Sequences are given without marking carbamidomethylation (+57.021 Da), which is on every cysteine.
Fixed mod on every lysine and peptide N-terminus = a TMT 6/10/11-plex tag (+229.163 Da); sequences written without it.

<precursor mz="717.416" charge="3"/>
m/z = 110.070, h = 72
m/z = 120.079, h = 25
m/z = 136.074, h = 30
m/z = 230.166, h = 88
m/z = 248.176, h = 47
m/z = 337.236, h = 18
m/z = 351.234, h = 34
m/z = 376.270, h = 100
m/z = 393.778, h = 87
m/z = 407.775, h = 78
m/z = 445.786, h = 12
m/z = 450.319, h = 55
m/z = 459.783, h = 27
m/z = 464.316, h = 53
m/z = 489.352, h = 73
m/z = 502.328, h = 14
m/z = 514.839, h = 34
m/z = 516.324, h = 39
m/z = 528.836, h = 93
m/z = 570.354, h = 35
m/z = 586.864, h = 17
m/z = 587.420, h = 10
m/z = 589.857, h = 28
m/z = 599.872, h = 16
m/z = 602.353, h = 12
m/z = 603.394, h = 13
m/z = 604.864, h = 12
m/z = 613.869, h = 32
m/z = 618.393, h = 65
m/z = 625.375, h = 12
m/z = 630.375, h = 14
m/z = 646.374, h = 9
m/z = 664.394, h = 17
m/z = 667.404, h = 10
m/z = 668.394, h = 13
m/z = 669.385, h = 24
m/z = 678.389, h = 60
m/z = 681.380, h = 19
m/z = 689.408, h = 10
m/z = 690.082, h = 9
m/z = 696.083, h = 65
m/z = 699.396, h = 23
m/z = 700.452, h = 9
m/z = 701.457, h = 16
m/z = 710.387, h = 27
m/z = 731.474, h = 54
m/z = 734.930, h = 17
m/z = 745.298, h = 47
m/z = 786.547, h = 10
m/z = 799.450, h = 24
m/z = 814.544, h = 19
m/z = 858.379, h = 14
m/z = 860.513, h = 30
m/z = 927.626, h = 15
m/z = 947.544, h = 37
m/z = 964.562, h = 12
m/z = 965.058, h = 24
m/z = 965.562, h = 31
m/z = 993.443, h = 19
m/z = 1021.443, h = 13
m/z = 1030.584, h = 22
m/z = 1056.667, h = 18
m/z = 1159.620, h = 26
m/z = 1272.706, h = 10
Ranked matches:
* KNLIEM[Oxidation]SELEIK (very strong)
PTMs: oxidation on M6
Chemical formula: C87[13C]12H171N18[15N]3O28S
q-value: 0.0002
Source protein: Sorting nexin-5 (Snx5, Q9D8U8)
Location: 374-385
Neutral mass: 2149.226 Da
Fragment ions: intact tag = 230.166; b2²⁺ = 351.234; y1 = 376.270; b3²⁺ = 407.775; b4²⁺ = 464.316; y2 = 489.352; b5²⁺ = 528.836; b1 = 587.420; b6²⁺ = 602.353; y3 = 618.393; precursor-CH4SO³⁺ = 696.083; b2 = 701.457; b8²⁺ = 710.387; y4 = 731.474; a3 = 786.547; b3 = 814.544; y5 = 860.513; b4 = 927.626; y6 = 947.544; y7-CH4SO = 1030.584; b5 = 1056.667; y8-CH4SO = 1159.620; y9-CH4SO = 1272.706

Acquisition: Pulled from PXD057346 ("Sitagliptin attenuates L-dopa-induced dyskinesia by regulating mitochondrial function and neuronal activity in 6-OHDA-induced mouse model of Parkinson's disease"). This one is from Mus musculus. Conditions of this sample: run type: fraction series; material: striatum; mixed conditions: vehicle + L-dopa and sitagliptin + L-dopa; fraction: fraction 05. Proteins were subjected to digestion with trypsin. Tandem mass spectra were obtained on Orbitrap Exploris 240 by means of HCD fragmentation.